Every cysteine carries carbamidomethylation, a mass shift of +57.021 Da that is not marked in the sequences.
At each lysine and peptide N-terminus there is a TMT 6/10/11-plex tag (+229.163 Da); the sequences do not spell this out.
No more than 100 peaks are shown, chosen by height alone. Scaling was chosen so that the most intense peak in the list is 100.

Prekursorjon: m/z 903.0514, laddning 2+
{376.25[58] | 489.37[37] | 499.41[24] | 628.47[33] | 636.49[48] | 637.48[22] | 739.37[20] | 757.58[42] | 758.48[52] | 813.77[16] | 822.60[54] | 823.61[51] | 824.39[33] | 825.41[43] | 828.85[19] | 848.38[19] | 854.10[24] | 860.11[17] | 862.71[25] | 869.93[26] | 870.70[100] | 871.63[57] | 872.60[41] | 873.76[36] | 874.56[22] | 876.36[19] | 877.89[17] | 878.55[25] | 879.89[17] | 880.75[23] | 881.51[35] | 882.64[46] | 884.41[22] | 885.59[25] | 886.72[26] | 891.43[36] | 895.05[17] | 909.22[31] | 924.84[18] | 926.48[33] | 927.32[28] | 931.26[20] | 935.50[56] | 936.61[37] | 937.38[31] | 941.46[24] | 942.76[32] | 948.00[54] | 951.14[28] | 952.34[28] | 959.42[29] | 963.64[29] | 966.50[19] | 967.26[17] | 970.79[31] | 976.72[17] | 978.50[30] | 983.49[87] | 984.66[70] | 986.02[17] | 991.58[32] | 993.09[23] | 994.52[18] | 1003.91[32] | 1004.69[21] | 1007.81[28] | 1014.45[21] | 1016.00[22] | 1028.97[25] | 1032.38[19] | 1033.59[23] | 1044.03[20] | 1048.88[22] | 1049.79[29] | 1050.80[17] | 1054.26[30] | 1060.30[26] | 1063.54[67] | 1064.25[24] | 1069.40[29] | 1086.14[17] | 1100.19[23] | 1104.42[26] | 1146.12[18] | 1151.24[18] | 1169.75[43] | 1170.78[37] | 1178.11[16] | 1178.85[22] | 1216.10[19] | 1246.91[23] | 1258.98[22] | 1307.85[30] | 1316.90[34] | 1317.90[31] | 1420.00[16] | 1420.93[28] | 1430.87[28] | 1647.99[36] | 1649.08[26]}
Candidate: GVLEELLWFIK (prob. 99%)
Mods: only the fixed ones | Molecular formula: C83[13C]8H143N15[15N]2O20 | Precursor mass error: -1.2 ppm | Backbone bonds with an ion: 9 of 10 | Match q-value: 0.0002 | Protein: Thymidylate synthase (TYMS, P04818) | Neutral mass: 1804.088 Da
Peak identities:
m/z 376.25: y1 +K
m/z 489.37: y2 +I
m/z 636.49: y3 +F
m/z 822.60: y4 +W
m/z 935.50: y5 +L
m/z 1048.88: y6 +L
m/z 1420.00: y9 +LEE
m/z 499.41: b3 +GVL
m/z 628.47: b4 +E
m/z 757.58: b5 +E
m/z 870.70: b6 +L
m/z 983.49: b7 +L
m/z 1169.75: b8 +W
m/z 1316.90: b9 +F
m/z 739.37: b5-H2O
m/z 637.48: y3 isotope
m/z 871.63: b6 isotope
m/z 936.61: y5 isotope
m/z 1170.78: b8 isotope
m/z 1317.90: b9 isotope

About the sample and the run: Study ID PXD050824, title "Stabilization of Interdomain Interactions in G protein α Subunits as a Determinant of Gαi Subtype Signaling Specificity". The sample was sourced from Homo sapiens. Enzyme: trypsin. The instrument in this experiment was Orbitrap Fusion; ions were fragmented by CID. Fragment masses are of low resolution, good to about 0.5 m/z.